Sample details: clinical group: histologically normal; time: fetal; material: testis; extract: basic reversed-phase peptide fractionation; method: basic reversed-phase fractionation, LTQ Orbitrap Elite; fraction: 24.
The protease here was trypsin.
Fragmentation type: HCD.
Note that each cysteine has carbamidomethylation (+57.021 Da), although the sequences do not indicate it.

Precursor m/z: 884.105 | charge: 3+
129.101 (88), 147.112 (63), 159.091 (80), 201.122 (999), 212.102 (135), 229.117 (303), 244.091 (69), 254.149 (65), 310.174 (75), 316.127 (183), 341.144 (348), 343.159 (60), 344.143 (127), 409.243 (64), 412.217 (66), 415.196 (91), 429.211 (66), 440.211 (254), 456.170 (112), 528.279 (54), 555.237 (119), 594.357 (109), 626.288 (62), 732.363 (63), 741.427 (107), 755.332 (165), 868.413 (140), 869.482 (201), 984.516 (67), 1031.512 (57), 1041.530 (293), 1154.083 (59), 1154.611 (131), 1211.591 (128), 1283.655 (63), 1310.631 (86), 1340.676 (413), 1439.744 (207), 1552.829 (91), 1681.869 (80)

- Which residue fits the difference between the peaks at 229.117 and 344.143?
  With a residue mass of 115.027, aspartate (D) matches the gap of 115.026.

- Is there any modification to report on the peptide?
  No, nothing to report.

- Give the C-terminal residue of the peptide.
  K = lysine.

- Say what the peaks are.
  147.112 y1 +K
310.174 y2 +Y
409.243 y3 +V
594.357 y5 +GK
741.427 y6 +F
869.482 y8 +GA
984.516 y9 +D
1041.530 y10 +G
1154.611 y11 +L
1283.655 y12 +E
1340.676 y13 +G
1439.744 y14 +V
1552.829 y15 +I
1681.869 y16 +E
1154.083 y21(2+)
1211.591 y22(2+) +D
229.117 b2 +DL
344.143 b3 +D
555.237 b5 +PN
129.101 y1-H2O
201.122 a2
212.102 PN internal
244.091 NE internal
316.127 WE internal
341.144 PNE internal
343.159 NEV internal
415.196 EVW internal
429.211 WEI internal
440.211 LDPN internal
456.170 DPNE internal
528.279 VWEI internal
626.288 PNEVW internal
755.332 PNEVWE internal
159.091 Imm-W

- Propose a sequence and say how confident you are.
  DLDPNEVWEIVGELGDGAFGKVYK [very strong, 99%]